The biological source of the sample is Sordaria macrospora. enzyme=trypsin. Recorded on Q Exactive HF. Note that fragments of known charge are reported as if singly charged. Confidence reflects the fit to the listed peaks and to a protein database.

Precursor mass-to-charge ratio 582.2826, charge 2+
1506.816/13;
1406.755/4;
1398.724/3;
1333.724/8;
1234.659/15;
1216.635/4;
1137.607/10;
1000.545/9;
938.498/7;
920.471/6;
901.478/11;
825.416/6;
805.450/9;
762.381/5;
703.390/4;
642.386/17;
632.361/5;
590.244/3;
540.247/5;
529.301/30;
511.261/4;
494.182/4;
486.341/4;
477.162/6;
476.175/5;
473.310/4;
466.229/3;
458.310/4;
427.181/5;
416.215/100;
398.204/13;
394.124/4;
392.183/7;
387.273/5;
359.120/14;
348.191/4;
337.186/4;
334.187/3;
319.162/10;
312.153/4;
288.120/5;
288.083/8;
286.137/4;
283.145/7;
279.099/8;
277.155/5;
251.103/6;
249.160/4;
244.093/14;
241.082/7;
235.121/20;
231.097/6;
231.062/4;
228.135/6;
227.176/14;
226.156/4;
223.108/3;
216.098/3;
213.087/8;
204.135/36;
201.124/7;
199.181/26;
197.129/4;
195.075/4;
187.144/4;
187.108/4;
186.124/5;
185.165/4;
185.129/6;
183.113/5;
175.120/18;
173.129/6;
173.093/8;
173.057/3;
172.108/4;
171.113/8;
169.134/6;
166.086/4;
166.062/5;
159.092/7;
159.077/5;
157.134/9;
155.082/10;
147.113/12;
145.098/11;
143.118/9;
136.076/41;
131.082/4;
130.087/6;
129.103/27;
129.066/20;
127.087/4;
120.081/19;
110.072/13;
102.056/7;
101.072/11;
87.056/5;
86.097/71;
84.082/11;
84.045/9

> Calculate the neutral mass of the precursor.
First m/z − 1.00728, then × 2: 1162.551 Da.

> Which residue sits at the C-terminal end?
K (lysine).

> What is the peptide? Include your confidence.
AGDDYLLPDGK
Probability: 0.99

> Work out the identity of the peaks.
[(84.08, "imm. K-NH3"), (86.10, "imm. L/I"), (101.07, "a2"), (129.07, "b2"), (129.10, "y1-H2O"), (130.09, "y1-NH3"), (136.08, "imm. Y"), (147.11, "y1"), (173.06, "int. GD"), (186.12, "y2-H2O"), (187.11, "y2-NH3"), (199.18, "int. LL-CO"), (204.14, "y2"), (213.09, "int. PD"), (216.10, "a3"), (227.18, "int. LL"), (231.06, "int. DD"), (244.09, "b3"), (249.16, "int. YL-CO"), (251.10, "int. DY-CO"), (277.16, "int. YL"), (279.10, "int. DY"), (288.08, "int. GDD"), (319.16, "y3"), (359.12, "b4"), (392.18, "int. DYL"), (394.12, "int. DDY"), (398.20, "y4-H2O"), (416.22, "y4"), (529.30, "y5"), (642.39, "y6"), (805.45, "y7"), (920.47, "y8")]

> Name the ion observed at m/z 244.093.
You are looking at b3 at m/z 244.093, which corresponds to the first 3 residues (AGD), charge 1+.

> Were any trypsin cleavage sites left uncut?
Count: 0.

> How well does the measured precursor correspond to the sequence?
The calculated value is m/z 582.2826, and the resulting error is 0.0 ppm.

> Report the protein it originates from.
Enoyl reductase (ER) domain-containing protein (SMACR_05628, A0A8S8ZIR0), residues 241 to 251.